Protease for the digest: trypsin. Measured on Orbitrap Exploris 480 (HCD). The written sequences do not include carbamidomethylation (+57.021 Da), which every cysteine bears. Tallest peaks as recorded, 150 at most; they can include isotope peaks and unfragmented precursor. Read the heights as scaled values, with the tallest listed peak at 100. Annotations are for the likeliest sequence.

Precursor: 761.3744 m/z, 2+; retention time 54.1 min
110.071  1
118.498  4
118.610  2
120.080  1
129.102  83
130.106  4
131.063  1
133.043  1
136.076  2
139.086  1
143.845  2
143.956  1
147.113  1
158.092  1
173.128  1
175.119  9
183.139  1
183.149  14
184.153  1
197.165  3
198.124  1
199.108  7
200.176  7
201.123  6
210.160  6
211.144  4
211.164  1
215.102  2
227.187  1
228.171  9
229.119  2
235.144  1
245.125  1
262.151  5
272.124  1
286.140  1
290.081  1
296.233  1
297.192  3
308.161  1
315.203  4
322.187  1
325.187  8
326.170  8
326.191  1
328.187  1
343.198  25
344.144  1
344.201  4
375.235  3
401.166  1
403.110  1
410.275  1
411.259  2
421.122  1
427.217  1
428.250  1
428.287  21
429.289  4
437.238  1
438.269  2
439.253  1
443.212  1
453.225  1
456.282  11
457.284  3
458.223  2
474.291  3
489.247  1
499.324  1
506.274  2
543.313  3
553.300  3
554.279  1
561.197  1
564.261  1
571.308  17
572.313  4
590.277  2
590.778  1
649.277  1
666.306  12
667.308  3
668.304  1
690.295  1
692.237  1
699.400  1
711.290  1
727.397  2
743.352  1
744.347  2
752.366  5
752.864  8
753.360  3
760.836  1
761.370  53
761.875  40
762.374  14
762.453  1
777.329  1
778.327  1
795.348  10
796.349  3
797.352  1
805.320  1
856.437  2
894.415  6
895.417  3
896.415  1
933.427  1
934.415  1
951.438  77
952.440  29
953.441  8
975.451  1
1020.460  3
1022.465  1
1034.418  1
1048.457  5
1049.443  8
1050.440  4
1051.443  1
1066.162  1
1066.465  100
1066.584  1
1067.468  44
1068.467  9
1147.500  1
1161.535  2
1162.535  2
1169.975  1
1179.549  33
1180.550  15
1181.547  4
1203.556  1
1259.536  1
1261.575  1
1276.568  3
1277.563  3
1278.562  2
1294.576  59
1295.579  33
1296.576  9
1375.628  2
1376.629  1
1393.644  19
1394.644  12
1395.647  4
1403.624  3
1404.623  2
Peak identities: 175.119 = y1+, 262.151 = y2+, 375.235 = y3+, 506.274 = y4+, 666.306 = y5+, 795.348 = y6+, 894.415 = y7+, 951.438 = y8+, 1066.465 = y9+, 1179.549 = y10+, 590.277 = y10++, 1294.576 = y11+, 1393.644 = y12+, 228.171 = b2+, 343.198 = b3+, 456.282 = b4+, 571.308 = b5+, 727.397 = b7+, 856.437 = b8+, 158.092 = y1-NH3+, 245.125 = y2-NH3+, 489.247 = y4-NH3+, 649.277 = y5-NH3+, 933.427 = y8-H2O+, 934.415 = y8-NH3+, 1048.457 = y9-H2O+, 1049.443 = y9-NH3+, 1161.535 = y10-H2O+, 1276.568 = y11-H2O+, 1375.628 = y12-H2O+, 210.160 = b2-H2O+, 211.144 = b2-NH3+, 325.187 = b3-H2O+, 326.170 = b3-NH3+, 438.269 = b4-H2O+, 439.253 = b4-NH3+, 553.300 = b5-H2O+, 554.279 = b5-NH3+, 200.176 = a2+, 315.203 = a3+, 428.287 = a4+, 543.313 = a5+, 699.400 = a7+, 752.366 = precursor-H2O++, 752.864 = precursor-NH3++, 761.370 = precursor++, 173.128 = internal IS-CO, 201.123 = internal IS, 215.102 = internal VD, 229.119 = internal DI, 272.124 = internal N(deam)GV, 286.140 = internal IN(deam)G, 290.081 = internal EC, 328.187 = internal VDI, 344.144 = internal DIN(deam), 401.166 = internal DIN(deam)G, 403.110 = internal ECM-H2O, 421.122 = internal ECM, 443.212 = internal VDIN(deam), 133.043 = imm C(cam), 211.164 = b2-H2O+ M+1, 326.191 = b3-H2O+ M+1, 344.201 = b3+ M+1, 429.289 = a4+ M+1, 457.284 = b4+ M+1, 572.313 = b5+ M+1, 590.778 = y10++ M+1, 667.308 = y5+ M+1, 753.360 = precursor-NH3++ M+1, 761.875 = precursor++ M+1, 762.374 = precursor++ M+2, 796.349 = y6+ M+1, 797.352 = y6+ M+2, 895.417 = y7+ M+1, 896.415 = y7+ M+2, 952.440 = y8+ M+1, 953.441 = y8+ M+2, 1050.440 = y9-NH3+ M+1, 1051.443 = y9-NH3+ M+2, 1067.468 = y9+ M+1, 1068.467 = y9+ M+2, 1162.535 = y10-H2O+ M+1, 1180.550 = y10+ M+1, 1181.547 = y10+ M+2, 1277.563 = y11-H2O+ M+1, 1278.562 = y11-H2O+ M+2, 1295.579 = y11+ M+1, 1296.576 = y11+ M+2, 1376.629 = y12-H2O+ M+1, 1394.644 = y12+ M+1, 1395.647 = y12+ M+2
Peptide call: KVDIN(deam)GVECMISR
Confidence: 0.99
Chemical formula: C62H108N18O22S2
Intensity explained: 82%
Backbone bonds with an ion: 12 of 12
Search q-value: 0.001
Neutral mass: 1520.734 Da